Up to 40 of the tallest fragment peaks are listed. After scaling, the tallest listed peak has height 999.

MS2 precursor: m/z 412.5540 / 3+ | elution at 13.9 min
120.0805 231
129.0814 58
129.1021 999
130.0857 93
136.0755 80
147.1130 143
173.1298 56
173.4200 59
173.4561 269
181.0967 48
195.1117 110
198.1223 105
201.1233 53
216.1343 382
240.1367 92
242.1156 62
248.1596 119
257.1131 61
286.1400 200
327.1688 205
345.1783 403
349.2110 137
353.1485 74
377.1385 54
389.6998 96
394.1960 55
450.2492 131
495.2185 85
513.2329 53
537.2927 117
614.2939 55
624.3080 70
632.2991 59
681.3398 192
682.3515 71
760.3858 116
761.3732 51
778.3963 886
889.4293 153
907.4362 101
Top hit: ISKEPGSSTTTK
Match confidence: confident
Runners-up: none in contention
PTMs: none | Formula: C51H90N14O21 | Mass error: -0.3 ppm | Share of listed intensity explained: 74% | Cleavages seen: 10 of 11 | Protein: Outer membrane autotransporter barrel domain protein (HMPREF0397_1639, D5REK4) | Protein positions: 3069-3080 | Protein's organism: Fusobacterium nucleatum | Observed mass: 1234.640 Da | Order not shown by the fragments: I1-S2
Fragment matches: {"129.10": "y1-H2O+", "130.09": "y1-NH3+", "147.11": "y1+", "173.13": "a2+", "198.12": "int(SK-H2O)", "201.12": "b2+", "216.13": "int(SK)", "242.12": "int(PGS)", "248.16": "y2+", "327.17": "int(SKE-H2O)", "345.18": "int(SKE)", "349.21": "y3+", "389.70": "y8++", "450.25": "y4+", "537.29": "y5+", "624.31": "y6+", "681.34": "y7+", "682.35": "b7-NH3+", "760.39": "y8-H2O+", "761.37": "y8-NH3+", "778.40": "y8+", "889.43": "y9-H2O+", "907.44": "y9+"}

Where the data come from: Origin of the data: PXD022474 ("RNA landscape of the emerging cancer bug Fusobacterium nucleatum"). Origin (species): Fusobacterium nucleatum subsp. nucleatum ATCC 23726. Recorded for this sample: strain: ATCC 23726. Protease for the digest: trypsin. Mass spectrometer: Orbitrap Fusion. Fragmentation method: HCD.